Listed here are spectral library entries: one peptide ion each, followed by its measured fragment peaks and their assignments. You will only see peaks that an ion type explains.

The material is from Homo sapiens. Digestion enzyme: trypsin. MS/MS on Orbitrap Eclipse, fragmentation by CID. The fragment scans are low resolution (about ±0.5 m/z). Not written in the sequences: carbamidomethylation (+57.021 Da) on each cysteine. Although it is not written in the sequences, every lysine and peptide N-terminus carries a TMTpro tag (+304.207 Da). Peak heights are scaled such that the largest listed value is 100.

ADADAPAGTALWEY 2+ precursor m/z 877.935
#1 (497.2, 26) y3
#2 (610.2, 11) y4
#3 (677.4, 24) b4
#4 (748.4, 100) b5
#5 (749.4, 36) b5 iso1
#6 (839.4, 23) y7
#7 (916.5, 20) b7
#8 (1007.5, 43) y9
#9 (1008.5, 31) y9 iso1
#10 (1074.5, 21) b9
#11 (1145.7, 25) b10
#12 (1146.7, 13) b10 iso1
#13 (1258.7, 55) b11
#14 (1259.7, 49) b11 iso1
#15 (1444.7, 22) b12
How sure: 0.99